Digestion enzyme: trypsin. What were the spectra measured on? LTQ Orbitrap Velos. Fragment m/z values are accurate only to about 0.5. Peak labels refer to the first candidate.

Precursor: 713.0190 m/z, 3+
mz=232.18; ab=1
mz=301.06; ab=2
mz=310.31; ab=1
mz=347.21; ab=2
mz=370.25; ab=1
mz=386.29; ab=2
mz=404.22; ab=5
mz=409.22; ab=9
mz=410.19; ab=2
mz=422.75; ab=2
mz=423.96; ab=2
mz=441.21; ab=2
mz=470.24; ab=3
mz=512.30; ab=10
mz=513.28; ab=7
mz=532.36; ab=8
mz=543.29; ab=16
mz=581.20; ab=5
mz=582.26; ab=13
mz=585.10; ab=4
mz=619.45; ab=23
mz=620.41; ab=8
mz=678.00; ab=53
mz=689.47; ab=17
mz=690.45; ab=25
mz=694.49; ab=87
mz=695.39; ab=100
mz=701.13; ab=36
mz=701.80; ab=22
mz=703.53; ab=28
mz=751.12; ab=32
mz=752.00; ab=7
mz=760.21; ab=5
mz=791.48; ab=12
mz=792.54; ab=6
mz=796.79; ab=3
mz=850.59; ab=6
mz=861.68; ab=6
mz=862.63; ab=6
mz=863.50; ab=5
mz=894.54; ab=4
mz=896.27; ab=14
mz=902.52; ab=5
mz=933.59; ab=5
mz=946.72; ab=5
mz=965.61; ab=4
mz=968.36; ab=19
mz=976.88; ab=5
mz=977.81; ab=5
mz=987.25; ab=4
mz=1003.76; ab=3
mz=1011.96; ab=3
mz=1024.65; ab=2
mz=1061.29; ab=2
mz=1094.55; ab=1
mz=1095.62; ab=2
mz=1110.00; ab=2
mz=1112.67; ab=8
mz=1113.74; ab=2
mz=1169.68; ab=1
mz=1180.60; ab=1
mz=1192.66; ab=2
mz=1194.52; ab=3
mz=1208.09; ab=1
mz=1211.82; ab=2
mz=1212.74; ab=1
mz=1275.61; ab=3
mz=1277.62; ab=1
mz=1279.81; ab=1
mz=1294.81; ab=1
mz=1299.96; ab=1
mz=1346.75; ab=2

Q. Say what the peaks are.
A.
y4: 404.22
y5 +Q: 532.36
y6 +S: 619.45
y7 +A: 690.45
y8 +T: 791.48
y9 +A: 862.63
y16++: 861.68
y18++ +GS: 933.59
b9: 850.59
b10 +D: 965.61
b11 +F: 1112.67
b12 +Y: 1275.61
b13 +A: 1346.75
b19++: 946.72
y4-H2O: 386.29
b15-H2O++: 751.12
b18++ or y17-H2O++: 896.27
y19-H2O++ or y19-NH3++: 968.36
y6 iso1: 620.41
y8 iso1: 792.54
b11 iso1: 1113.74

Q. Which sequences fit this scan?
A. LASGSATYVDFYATASQGTVK
Certainty: very strong

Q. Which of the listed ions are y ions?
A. y4, y5, y6, y7, y8, y9, y16 and y18.

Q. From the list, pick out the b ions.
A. b9, b10, b11, b12, b13 and b19.

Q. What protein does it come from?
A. alpha-D-xyloside xylohydrolase (D5086_0000252880, A0A4V6A466), residues 811 to 831; number of other genes with the same peptide: 1.

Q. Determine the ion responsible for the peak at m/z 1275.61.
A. At m/z 1275.61 the ion is b12, which denotes the first 12 residues (LASGSATYVDFY), charge 1+.